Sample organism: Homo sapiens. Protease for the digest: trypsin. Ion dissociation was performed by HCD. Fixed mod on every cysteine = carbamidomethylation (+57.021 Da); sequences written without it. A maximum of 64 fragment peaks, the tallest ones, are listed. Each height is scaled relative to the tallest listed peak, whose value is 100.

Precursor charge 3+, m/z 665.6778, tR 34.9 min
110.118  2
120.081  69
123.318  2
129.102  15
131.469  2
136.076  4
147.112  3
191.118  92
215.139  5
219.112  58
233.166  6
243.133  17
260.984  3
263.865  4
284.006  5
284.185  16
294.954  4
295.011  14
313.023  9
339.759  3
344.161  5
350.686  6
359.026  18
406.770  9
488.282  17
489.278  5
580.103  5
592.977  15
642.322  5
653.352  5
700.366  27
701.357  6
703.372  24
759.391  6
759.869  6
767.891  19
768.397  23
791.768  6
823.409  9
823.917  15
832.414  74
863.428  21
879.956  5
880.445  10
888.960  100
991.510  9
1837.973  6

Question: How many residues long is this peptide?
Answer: Number of residues: 17.

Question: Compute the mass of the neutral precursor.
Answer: Neutral mass: 1994.012 Da; formula: (m/z − 1.00728) × 3.

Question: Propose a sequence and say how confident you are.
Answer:
#1 AFLEETNAKKYPDNQVK 99%

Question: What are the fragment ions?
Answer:
120.081 immonium F
129.102 y1-H2O
136.076 immonium Y
147.112 y1
191.118 a2
215.139 int(LE-CO)
219.112 b2
243.133 int(LE)
350.686 y6²⁺
488.282 y4
592.977 y15³⁺
700.366 y6
703.372 y12²⁺
759.391 y13-NH3²⁺
767.891 y13²⁺
768.397 y13²⁺ M+1
823.409 y14-H2O²⁺
823.917 y14-NH3²⁺
832.414 y14²⁺
863.428 y7
879.956 y15-H2O²⁺
880.445 y15-NH3²⁺
888.960 y15²⁺
991.510 y8